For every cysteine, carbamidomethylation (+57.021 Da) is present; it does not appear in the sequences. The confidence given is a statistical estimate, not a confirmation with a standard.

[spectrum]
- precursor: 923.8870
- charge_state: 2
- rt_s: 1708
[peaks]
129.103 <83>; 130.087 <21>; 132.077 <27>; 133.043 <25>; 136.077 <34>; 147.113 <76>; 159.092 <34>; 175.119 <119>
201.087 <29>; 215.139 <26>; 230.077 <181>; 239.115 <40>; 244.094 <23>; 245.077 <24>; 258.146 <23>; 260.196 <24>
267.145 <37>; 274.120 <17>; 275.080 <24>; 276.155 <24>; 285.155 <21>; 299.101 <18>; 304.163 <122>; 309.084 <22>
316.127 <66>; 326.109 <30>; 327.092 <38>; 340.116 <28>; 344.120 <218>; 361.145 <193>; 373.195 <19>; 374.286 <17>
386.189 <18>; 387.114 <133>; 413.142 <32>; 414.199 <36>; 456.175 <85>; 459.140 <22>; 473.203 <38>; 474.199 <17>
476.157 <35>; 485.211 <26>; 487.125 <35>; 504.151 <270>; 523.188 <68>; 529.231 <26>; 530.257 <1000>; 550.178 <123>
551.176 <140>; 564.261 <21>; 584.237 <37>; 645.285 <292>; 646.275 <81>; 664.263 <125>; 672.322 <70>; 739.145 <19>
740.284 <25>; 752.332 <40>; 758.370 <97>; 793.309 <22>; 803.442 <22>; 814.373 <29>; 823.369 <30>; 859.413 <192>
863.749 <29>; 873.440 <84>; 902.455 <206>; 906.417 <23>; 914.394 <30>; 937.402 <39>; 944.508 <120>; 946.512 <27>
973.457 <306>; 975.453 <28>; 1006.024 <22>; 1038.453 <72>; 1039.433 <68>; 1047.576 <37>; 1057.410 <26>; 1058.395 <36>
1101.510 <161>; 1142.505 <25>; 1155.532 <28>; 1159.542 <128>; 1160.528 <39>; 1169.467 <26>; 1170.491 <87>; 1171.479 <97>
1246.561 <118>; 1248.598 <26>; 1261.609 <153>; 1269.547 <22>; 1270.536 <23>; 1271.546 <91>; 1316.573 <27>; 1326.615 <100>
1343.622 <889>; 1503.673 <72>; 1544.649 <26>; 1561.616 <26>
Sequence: NDNCPSWNTIDPEER
ID confidence: very strong, 99%
Close rivals: -
Precursor error: +0.4 ppm | Matched intensity: 55% | Backbone bonds with an ion: 12 of 14 | Measured neutral mass: 1845.759 Da | Order not shown by the fragments: N1-D2, P12-E13
Identified fragments: 530.257 y4+, 1343.622 y11+, 973.457 y8+, 645.285 y5+, 504.151 b4+, 344.120 b3+, 859.413 y7+, 230.077 b2+, 1159.542 y9+, 304.163 y2+, 175.119 y1+, 1246.561 y10+, 758.370 y6+, 1503.673 y12+, 672.322 y11++, 316.127 a3+, 752.332 y12++, 327.092 b3-NH3+, 487.125 b4-NH3+, 476.157 a4+, 159.092 immonium W, 326.109 b3-H2O+, 215.139 TI internal, 485.211 PSWN internal, 1142.505 y9-NH3+, 133.043 immonium C(cam), 275.080 NC internal, 274.120 SW internal

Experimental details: The sample was obtained from Homo sapiens. The sample: run type: fraction series; strain: Hep3B; material: cells; health: hepatocellular carcinoma; method: Q Exactive, data-dependent LC-MS/MS; fraction: fraction 18. How were the ions fragmented? By HCD.